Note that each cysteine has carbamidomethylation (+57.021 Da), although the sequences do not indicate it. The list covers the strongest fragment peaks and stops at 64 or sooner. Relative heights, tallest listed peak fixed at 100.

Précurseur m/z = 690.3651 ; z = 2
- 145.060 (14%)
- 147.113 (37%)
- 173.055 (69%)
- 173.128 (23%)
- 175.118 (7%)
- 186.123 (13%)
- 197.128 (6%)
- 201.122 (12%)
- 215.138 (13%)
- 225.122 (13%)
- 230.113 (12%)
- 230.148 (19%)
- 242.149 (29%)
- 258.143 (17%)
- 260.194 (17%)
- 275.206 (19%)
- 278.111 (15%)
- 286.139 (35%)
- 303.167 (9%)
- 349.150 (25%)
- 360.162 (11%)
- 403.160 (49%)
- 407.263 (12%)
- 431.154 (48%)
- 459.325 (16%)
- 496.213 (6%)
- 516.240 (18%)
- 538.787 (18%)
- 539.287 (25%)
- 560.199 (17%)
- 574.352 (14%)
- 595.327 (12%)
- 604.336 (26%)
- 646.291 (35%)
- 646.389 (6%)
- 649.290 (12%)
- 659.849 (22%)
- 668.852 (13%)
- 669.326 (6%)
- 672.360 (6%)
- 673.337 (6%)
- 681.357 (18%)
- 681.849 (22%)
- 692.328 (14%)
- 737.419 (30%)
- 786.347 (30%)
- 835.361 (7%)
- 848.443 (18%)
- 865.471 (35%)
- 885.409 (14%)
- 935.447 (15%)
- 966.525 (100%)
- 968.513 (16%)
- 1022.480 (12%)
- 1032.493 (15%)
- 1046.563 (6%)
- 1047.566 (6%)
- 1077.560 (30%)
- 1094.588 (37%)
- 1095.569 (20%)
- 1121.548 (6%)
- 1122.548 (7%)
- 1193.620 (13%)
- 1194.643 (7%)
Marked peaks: 147.113: y1+ | 275.206: y2+ | 459.325: y4+ | 574.352: y5+ | 737.419: y6+ | 865.471: y7+ | 966.525: y8+ | 1094.588: y9+ | 604.336: y10++ | 173.055: b1+ | 286.139: b2+ | 848.443: y7-NH3+ | 1077.560: y9-NH3+ | 538.787: y9-H2O++ | 539.287: y9-NH3++ | 595.327: y10-H2O++ | 145.060: a1+ | 258.143: a2+ | 681.357: precursor-H2O++ | 681.849: precursor-NH3++ | 230.113: int QT | 242.149: int LQ
Proposed sequence: [+43.0058]-ELQTQYDALKK
Probability correct: 0.99
Could also be: none found
Formula: C60H98N16O21; Monoisotopic mass: 1378.7092 Da; Matched intensity: 50%; Cleavages seen: 9 of 10; Organism: Homo sapiens

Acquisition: The specimen is from Homo sapiens. Conditions of this sample: strain: NB4; material: cells; medium: RPMI-1640; method: label-free nanoLC-MS/MS, Q Exactive, Top10 HCD. Protein digestion was performed with trypsin. Fragmented using HCD.